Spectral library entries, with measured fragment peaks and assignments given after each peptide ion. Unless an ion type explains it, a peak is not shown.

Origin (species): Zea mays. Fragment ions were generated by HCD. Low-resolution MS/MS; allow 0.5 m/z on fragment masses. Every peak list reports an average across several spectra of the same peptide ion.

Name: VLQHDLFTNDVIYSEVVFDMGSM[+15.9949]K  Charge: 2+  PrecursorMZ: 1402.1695
```text
	120.08 | 34 "imm(F)"
	136.06 | 56 "imm(Y)"
	185.15 | 39 "a2"
	294.19 | 37 "y2"
	341.11 | 50 "b3"
	381.06 | 57 "y3"
	438.19 | 64 "y4"
	450.18 | 44 "a4"
	478.15 | 78 "b4"
	569.17 | 93 "y5"
	593.24 | 89 "b5"
	684.28 | 68 "y6"
	685.24 | 34 "y6 isotope"
	689.23 | 38 "b6-NH3"
	706.35 | 100 "b6"
	707.22 | 37 "b6 isotope"
	831.22 | 55 "y7"
	853.42 | 73 "b7"
	854.34 | 50 "b7 isotope"
	930.35 | 41 "y8"
	1029.60 | 41 "y9"
	1068.44 | 37 "b9"
	1183.51 | 55 "b10"
	1184.50 | 41 "b10 isotope"
	1245.52 | 38 "y11"
	1282.58 | 50 "b11"
	1283.63 | 45 "b11 isotope"
	1408.68 | 43 "y12"
```
ID confidence: firm, 98%

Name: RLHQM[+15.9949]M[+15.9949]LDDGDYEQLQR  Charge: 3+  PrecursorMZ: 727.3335
```text
	136.00 | 34 "imm(Y)"
	175.12 | 47 "y1"
	242.28 | 20 "a2"
	268.29 | 40 "b4²⁺"
	270.30 | 23 "b2"
	303.19 | 22 "y2"
	341.88 | 100 "b5²⁺"
	379.37 | 21 "a3"
	407.29 | 71 "b3"
	415.38 | 74 "b6²⁺"
	416.30 | 34 "y3"
	503.39 | 30 "b12³⁺"
	529.45 | 30 "b8²⁺"
	535.46 | 41 "b4"
	544.41 | 57 "y4"
	655.45 | 24 "y5-H2O"
	672.70 | 27 "b11²⁺"
	673.48 | 66 "y5"
	674.43 | 26 "y5 isotope"
	682.45 | 30 "b5"
	836.53 | 80 "y6"
	837.55 | 34 "y6 isotope"
	882.76 | 21 "b14²⁺"
	1008.57 | 65 "y8"
	1009.60 | 30 "y8 isotope"
	1123.58 | 52 "y9"
	1124.62 | 23 "y9 isotope"
	1238.60 | 70 "y10"
	1239.65 | 34 "y10 isotope"
```
ID confidence: firm, 99%

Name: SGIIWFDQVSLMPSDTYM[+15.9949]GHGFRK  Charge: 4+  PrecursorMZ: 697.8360
```text
	159.17 | 10 "imm(W)"
	258.20 | 23 "b3"
	371.31 | 11 "b4"
	450.24 | 7 "y3"
	471.38 | 15 "y12³⁺"
	507.38 | 13 "y4"
	557.45 | 13 "b5"
	701.48 | 15 "y6"
	704.54 | 8 "b6"
	706.63 | 100 "y12²⁺"
	772.11 | 24 "y13²⁺"
	801.43 | 7 "b7-H2O"
	828.64 | 9 "y14²⁺"
	848.54 | 7 "y7"
	872.09 | 17 "y15²⁺"
	921.54 | 9 "y16²⁺"
	947.59 | 12 "b8"
	1115.71 | 11 "b10-H2O"
	1133.72 | 8 "b10"
```
ID confidence: firm, 99%